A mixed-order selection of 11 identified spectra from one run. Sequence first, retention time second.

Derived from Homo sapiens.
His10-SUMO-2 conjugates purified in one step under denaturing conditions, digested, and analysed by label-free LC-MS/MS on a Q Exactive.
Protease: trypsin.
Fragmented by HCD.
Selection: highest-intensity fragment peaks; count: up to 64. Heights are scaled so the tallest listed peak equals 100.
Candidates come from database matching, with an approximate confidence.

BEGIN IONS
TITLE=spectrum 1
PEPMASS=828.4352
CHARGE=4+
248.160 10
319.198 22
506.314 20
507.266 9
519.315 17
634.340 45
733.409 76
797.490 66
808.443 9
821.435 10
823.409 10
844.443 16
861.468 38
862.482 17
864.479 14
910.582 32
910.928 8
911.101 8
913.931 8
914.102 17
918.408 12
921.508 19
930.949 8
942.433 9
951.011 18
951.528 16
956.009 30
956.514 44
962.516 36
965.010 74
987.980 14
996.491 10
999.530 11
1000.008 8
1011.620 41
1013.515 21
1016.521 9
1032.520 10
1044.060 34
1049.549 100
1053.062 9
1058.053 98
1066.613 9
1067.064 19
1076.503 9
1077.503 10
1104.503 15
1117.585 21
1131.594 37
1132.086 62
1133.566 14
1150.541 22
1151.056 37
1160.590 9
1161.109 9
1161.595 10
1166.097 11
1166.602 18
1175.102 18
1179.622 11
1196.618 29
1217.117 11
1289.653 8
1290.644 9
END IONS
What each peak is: 248.160 -> y2 +TK; 319.198 -> y3 +A; 519.315 -> y5 +TV; 634.340 -> y6 +D; 733.409 -> y7 +V; 861.468 -> y8 +Q; 962.516 -> y9 +T; 1049.549 -> y10 +S; 1196.618 -> y11 +F; 1150.541 -> y20^2; 797.490 -> b7; 1011.620 -> b9 +LT; 506.314 -> b9^2; 864.479 -> b15^2; 965.010 -> b17^2 +NS; 1058.053 -> b18^2 +W; 1131.594 -> b19^2 +F; 1175.102 -> b20^2 +S; 1289.653 -> b22^2 +TQ; 844.443 -> y8-NH3; 1032.520 -> y10-NH3; 956.009 -> b17-H2O^2; 1166.097 -> b20-H2O^2; 1217.117 -> b21-NH3^2; 956.514 -> b17-H2O^2+i; 1132.086 -> b19^2+i; 1166.602 -> b20-H2O^2+i
Leading candidate: SIRVILDLTPNYRGENSWFSTQVDTVATK
Confidence: secure, 99%
tR = 78.9 min

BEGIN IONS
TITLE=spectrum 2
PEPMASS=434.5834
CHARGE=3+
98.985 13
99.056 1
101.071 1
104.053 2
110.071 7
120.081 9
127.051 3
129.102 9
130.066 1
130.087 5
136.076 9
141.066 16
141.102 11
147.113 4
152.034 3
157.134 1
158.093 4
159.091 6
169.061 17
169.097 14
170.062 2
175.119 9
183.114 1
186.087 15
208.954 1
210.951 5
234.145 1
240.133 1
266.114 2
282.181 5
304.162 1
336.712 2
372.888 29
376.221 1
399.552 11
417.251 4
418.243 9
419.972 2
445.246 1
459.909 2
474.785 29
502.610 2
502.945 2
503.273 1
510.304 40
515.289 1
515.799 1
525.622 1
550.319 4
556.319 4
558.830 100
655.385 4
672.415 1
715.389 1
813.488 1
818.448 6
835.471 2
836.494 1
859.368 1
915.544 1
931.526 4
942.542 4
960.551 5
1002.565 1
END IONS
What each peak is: 175.119 -> y1 +R; 304.162 -> y2 +E; 672.415 -> y5 +VLR; 336.712 -> y5^2; 835.471 -> y6 +Y; 418.243 -> y6^2; 474.785 -> y7^2 +L; 510.304 -> y8^2 +A; 558.830 -> y9^2 +P; 372.888 -> y9^3; 186.087 -> b2 +AN; 556.319 -> y4-NH3; 655.385 -> y5-NH3; 818.448 -> y6-NH3; 1002.565 -> y8-NH3; 550.319 -> y9-NH3^2; 169.061 -> b2-NH3; 266.114 -> b3-NH3; 158.093 -> a2; 141.102 -> internal PA-CO; 169.097 -> internal PA; 282.181 -> internal PAL; 376.221 -> internal LYV; 445.246 -> internal PALY; 136.076 -> Imm-Y
Leading candidate: ANPALYVLRER
Confidence: secure, 99%
tR = 49.8 min

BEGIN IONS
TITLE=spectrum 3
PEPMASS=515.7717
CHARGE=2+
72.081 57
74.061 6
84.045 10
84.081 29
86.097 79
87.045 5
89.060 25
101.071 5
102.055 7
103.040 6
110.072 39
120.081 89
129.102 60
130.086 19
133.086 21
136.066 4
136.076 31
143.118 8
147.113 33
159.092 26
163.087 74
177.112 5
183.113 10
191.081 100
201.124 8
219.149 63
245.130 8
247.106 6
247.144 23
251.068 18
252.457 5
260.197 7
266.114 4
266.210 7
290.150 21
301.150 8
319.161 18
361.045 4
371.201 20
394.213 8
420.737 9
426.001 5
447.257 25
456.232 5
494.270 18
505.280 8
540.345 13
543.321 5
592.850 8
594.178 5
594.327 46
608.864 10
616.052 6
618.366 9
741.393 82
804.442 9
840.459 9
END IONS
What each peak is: 147.113 -> y1 +K; 319.161 -> y3 +GD; 447.257 -> y4 +K; 594.327 -> y5 +F; 741.393 -> y6 +F; 371.201 -> y6^2; 840.459 -> y7 +V; 420.737 -> y7^2; 191.081 -> b1 +(carb)-F; 290.150 -> b2 +V; 129.102 -> y1-H2O; 130.086 -> y1-NH3; 301.150 -> y3-H2O; 163.087 -> a1; 219.149 -> internal VF-CO; 247.144 -> internal VF; 394.213 -> internal VFF; 72.081 -> Imm-V; 84.081 -> Imm-K-NH3; 120.081 -> Imm-F
Leading candidate: (carb)-FVFFKGDK
Confidence: secure, 99%
tR = 71.2 min

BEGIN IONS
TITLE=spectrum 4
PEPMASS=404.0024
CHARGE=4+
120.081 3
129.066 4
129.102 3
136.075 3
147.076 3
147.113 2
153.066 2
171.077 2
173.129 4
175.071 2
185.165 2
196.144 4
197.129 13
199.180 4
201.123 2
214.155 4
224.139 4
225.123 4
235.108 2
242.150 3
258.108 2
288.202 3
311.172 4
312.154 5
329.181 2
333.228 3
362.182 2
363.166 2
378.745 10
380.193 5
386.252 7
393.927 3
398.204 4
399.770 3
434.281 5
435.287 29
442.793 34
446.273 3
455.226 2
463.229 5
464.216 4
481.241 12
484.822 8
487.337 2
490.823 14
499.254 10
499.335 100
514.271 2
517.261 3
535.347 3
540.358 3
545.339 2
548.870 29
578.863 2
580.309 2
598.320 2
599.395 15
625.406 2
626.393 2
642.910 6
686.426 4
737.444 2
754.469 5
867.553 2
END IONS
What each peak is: 147.113 -> y1 +K; 487.337 -> y4 +LRA; 386.252 -> y6^2 +QR; 442.793 -> y7^2 +L; 499.335 -> y8^2 +L; 333.228 -> y8^3; 548.870 -> y9^2 +V; 599.395 -> y10^2 +T; 642.910 -> y11^2 +S; 686.426 -> y12^2 +S; 242.150 -> b2 +QL; 329.181 -> b3 +S; 517.261 -> b5 +ST; 129.102 -> y1-H2O; 201.123 -> y2-NH3; 754.469 -> y6-NH3; 867.553 -> y7-NH3; 434.281 -> y7-NH3^2; 490.823 -> y8-NH3^2; 540.358 -> y9-NH3^2; 224.139 -> b2-H2O; 225.123 -> b2-NH3; 311.172 -> b3-H2O; 312.154 -> b3-NH3; 398.204 -> b4-H2O; 499.254 -> b5-H2O; 598.320 -> b6-H2O; 214.155 -> a2; 147.076 -> internal SS-CO; 175.071 -> internal SS
Leading candidate: QLSSTVLLQRLRAK
Confidence: secure, 99%
tR = 52.0 min

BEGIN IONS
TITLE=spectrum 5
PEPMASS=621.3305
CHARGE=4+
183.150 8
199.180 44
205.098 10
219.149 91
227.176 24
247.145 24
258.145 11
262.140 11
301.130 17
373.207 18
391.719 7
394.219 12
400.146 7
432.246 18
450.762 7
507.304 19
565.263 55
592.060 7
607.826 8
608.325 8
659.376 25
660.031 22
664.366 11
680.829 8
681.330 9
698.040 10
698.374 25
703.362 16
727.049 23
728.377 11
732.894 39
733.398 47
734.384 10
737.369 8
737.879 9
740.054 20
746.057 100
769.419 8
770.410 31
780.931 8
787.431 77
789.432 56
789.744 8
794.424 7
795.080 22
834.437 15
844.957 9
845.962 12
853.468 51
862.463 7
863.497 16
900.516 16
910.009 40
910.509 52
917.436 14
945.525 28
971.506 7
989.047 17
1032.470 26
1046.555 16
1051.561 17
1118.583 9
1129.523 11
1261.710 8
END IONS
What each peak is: 733.398 -> y6; 971.506 -> y8 +HT; 607.826 -> y10^2 +RS; 664.366 -> y11^2 +L; 732.894 -> y12^2 +H; 789.432 -> y13^2 +I; 853.468 -> y14^2 +Q; 910.009 -> y15^2 +L; 945.525 -> y16^2 +A; 989.047 -> y17^2 +S; 727.049 -> y19^3 +SD; 1118.583 -> y20^2 +G; 746.057 -> y20^3; 795.080 -> y21^3 +F; 247.145 -> b2 +VF; 780.931 -> y13-NH3^2; 844.957 -> y14-NH3^2; 219.149 -> a2; 205.098 -> internal FG; 608.325 -> y10^2+i; 910.509 -> y15^2+i
Leading candidate: VFGSDSALQIHLRSHTGERPFK
Confidence: secure, 99%
Likely interfering peptide: LPDGMDQLPEK (2+), giving 373.207 -> y3; 917.436 -> y8; 1032.470 -> y9; 1129.523 -> y10
tR = 47.9 min

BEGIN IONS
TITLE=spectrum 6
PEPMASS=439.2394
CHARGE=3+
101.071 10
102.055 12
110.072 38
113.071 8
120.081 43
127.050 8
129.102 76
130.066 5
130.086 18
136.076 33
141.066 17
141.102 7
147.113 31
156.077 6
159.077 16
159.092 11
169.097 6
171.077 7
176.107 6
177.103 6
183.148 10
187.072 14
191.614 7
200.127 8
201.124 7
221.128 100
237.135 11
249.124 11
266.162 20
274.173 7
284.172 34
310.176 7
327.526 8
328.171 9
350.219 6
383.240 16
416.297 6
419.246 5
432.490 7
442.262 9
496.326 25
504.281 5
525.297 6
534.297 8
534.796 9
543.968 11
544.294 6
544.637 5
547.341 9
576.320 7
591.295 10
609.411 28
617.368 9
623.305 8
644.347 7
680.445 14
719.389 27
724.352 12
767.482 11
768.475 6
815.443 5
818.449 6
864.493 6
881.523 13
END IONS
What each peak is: 147.113 -> y1 +K; 284.172 -> y2 +H; 383.240 -> y3 +V; 496.326 -> y4 +L; 609.411 -> y5 +L; 680.445 -> y6 +A; 767.482 -> y7 +S; 881.523 -> y8 +N; 534.297 -> y10^2 +GE; 249.124 -> b2 +TF; 129.102 -> y1-H2O; 130.086 -> y1-NH3; 266.162 -> y2-H2O; 864.493 -> y8-NH3; 525.297 -> y10-H2O^2; 221.128 -> a2; 141.066 -> internal SA-H2O; 159.077 -> internal SA; 187.072 -> internal GE; 237.135 -> internal VH; 350.219 -> internal LVH; 102.055 -> Imm-E; 110.072 -> Imm-H; 120.081 -> Imm-F; 534.796 -> y10^2+i
Leading candidate: TFGENSALLVHK
Confidence: secure, 99%
tR = 43.4 min

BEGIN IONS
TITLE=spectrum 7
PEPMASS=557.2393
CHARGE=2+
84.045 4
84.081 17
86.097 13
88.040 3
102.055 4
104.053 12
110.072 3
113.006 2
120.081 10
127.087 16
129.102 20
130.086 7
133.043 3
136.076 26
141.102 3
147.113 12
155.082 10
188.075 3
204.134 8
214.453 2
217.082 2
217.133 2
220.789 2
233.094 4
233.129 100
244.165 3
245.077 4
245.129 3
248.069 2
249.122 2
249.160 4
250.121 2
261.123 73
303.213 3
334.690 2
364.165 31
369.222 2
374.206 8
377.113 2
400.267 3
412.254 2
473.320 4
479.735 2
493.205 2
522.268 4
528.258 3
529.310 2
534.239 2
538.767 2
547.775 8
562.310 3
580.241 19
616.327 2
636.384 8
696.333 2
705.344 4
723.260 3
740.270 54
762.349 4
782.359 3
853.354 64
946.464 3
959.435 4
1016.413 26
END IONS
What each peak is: 147.113 -> y1 +K; 204.134 -> y2 +G; 364.165 -> y3 +C(cam); 493.205 -> y4 +E; 580.241 -> y5 +S; 740.270 -> y6 +C(cam); 853.354 -> y7 +I; 1016.413 -> y8 +Y; 261.123 -> b2 +PY; 374.206 -> b3 +I; 534.239 -> b4 +C(cam); 129.102 -> y1-H2O; 130.086 -> y1-NH3; 233.129 -> a2; 217.082 -> internal SE; 248.069 -> internal C(cam)S; 377.113 -> internal C(cam)SE; 84.045 -> Imm-E-H2O; 84.081 -> Imm-K-NH3; 86.097 -> Imm-L/I; 102.055 -> Imm-E; 133.043 -> Imm-C(cam); 136.076 -> Imm-Y
Leading candidate: PYIC(cam)SEC(cam)GK
Confidence: secure, 98%
tR = 25.4 min

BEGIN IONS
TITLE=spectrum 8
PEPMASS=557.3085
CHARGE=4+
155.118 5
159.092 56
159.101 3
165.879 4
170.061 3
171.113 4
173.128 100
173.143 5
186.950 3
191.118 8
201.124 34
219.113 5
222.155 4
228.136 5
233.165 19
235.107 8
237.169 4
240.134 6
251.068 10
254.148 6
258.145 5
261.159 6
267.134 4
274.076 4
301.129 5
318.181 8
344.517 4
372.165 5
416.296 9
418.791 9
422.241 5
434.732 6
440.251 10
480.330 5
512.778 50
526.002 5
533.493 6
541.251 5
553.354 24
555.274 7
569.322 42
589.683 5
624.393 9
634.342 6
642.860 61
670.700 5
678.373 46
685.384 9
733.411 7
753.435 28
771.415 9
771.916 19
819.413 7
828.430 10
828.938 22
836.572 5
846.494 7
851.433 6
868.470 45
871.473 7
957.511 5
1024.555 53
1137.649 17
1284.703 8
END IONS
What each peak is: 416.296 -> y3 +RLK; 553.354 -> y4 +H; 624.393 -> y5 +A; 753.435 -> y6 +E; 868.470 -> y7 +D; 434.732 -> y7^2; 1024.555 -> y9 +GV; 512.778 -> y9^2; 1137.649 -> y10 +L; 569.322 -> y10^2; 1284.703 -> y11 +F; 642.860 -> y11^2; 678.373 -> y12^2 +A; 771.415 -> y13^2 +W; 828.430 -> y14^2 +N; 201.124 -> b2 +TV; 685.384 -> b7; 871.473 -> b8 +W; 851.433 -> y7-NH3; 634.342 -> y11-NH3^2; 440.251 -> b5-H2O; 173.128 -> a2; 171.113 -> internal LG; 191.118 -> internal AF-CO; 219.113 -> internal AF; 228.136 -> internal IN; 233.165 -> internal FL-CO; 240.134 -> internal LGS-H2O; 258.145 -> internal LGS; 261.159 -> internal FL; 301.129 -> internal NW; 318.181 -> internal FLG; 372.165 -> internal NWA; 159.092 -> Imm-W
Leading candidate: TVLGSINWAFLGVDEAHRLK
Confidence: secure, 99%
tR = 79.8 min

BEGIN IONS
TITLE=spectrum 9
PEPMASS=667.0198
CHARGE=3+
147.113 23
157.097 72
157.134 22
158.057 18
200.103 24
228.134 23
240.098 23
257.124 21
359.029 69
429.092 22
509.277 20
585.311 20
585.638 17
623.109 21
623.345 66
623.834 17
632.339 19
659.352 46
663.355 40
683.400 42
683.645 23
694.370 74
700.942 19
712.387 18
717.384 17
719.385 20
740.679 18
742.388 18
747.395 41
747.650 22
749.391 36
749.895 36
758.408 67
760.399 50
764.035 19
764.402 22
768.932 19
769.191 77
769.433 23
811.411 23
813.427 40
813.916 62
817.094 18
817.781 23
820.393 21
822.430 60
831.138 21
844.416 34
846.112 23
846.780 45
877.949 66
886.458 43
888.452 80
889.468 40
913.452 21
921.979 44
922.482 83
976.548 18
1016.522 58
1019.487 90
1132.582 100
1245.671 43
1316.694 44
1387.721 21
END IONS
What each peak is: 147.113 -> y1 +K; 632.339 -> y5; 760.399 -> y6 +Q; 888.452 -> y7 +Q; 1019.487 -> y8 +M; 1132.582 -> y9 +L; 1245.671 -> y10 +L; 623.345 -> y10^2; 1316.694 -> y11 +A; 1387.721 -> y12 +A; 694.370 -> y12^2; 758.408 -> y13^2 +Q; 822.430 -> y14^2 +Q; 886.458 -> y15^2 +Q; 921.979 -> y16^2 +A; 157.097 -> b1 +(carb)-L; 228.134 -> b2 +A; 742.388 -> y6-H2O; 749.391 -> y13-H2O^2; 749.895 -> y13-NH3^2; 813.427 -> y14-H2O^2; 813.916 -> y14-NH3^2; 877.949 -> y15-NH3^2; 913.452 -> y16-NH3^2; 200.103 -> internal AQ; 257.124 -> internal QQ; 922.482 -> y16^2+i
Leading candidate: (carb)-LAQQQAALLMQQEERAK
Confidence: secure, 99%
tR = 66.5 min

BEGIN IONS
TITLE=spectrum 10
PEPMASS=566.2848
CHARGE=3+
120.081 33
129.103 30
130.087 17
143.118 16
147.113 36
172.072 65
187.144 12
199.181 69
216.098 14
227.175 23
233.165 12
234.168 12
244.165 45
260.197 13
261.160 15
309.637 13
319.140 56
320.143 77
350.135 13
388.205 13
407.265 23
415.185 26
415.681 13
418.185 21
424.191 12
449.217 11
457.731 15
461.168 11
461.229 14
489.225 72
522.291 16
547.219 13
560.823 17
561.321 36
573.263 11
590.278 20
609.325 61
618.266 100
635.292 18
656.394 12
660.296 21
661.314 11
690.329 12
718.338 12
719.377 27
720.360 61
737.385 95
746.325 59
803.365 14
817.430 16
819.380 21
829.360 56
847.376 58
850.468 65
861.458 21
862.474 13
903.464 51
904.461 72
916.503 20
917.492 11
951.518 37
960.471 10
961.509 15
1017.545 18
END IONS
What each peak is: 147.113 -> y1 +K; 260.197 -> y2 +L; 407.265 -> y3 +F; 522.291 -> y4 +D; 609.325 -> y5 +S; 737.385 -> y6 +Q; 850.468 -> y7 +L; 951.518 -> y8 +T; 418.185 -> b3 +RC(cam)T; 489.225 -> b4 +A; 618.266 -> b5 +E; 309.637 -> b5^2; 746.325 -> b6 +Q; 847.376 -> b7 +T; 424.191 -> b7^2; 129.103 -> y1-H2O; 130.087 -> y1-NH3; 719.377 -> y6-H2O; 720.360 -> y6-NH3; 829.360 -> b7-H2O; 415.185 -> b7-H2O^2; 415.681 -> b7-NH3^2; 461.229 -> a4; 819.380 -> a7; 216.098 -> internal QS; 233.165 -> internal FL-CO; 261.160 -> internal FL; 350.135 -> internal SDF; 120.081 -> Imm-F
Leading candidate: RC(cam)TAEQTLQSDFLK
Confidence: secure, 99%
tR = 53.3 min

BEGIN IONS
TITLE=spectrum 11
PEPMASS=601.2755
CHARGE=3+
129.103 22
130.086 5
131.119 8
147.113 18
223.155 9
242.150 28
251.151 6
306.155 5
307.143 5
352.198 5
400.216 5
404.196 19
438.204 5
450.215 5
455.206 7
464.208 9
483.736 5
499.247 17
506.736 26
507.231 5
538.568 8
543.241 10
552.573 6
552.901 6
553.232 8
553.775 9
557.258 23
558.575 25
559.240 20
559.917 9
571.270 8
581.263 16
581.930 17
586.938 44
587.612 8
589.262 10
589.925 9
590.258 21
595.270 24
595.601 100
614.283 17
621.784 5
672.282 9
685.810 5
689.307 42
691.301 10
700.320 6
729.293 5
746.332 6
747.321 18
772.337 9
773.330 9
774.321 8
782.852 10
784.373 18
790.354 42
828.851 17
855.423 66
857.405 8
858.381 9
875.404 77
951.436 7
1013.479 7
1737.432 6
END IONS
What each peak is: 147.113 -> y1 +K; 307.143 -> y2 +C(cam); 404.196 -> y3 +P; 875.404 -> y7; 438.204 -> y7^2; 506.736 -> y8^2 +H; 557.258 -> y9^2 +T; 621.784 -> y10^2 +E; 689.307 -> b5; 790.354 -> b6 +T; 464.208 -> b7^2 +H; 129.103 -> y1-H2O; 130.086 -> y1-NH3; 858.381 -> y7-NH3; 672.282 -> b5-NH3; 772.337 -> b6-H2O; 773.330 -> b6-NH3; 455.206 -> b7-H2O^2; 691.301 -> b11-NH3^2; 595.270 -> precursor-H2O^3; 595.601 -> precursor-NH3^3
Leading candidate: (carb)-RC(cam)LSETHGEREPC(cam)K
Confidence: secure, 99%
tR = 18.6 min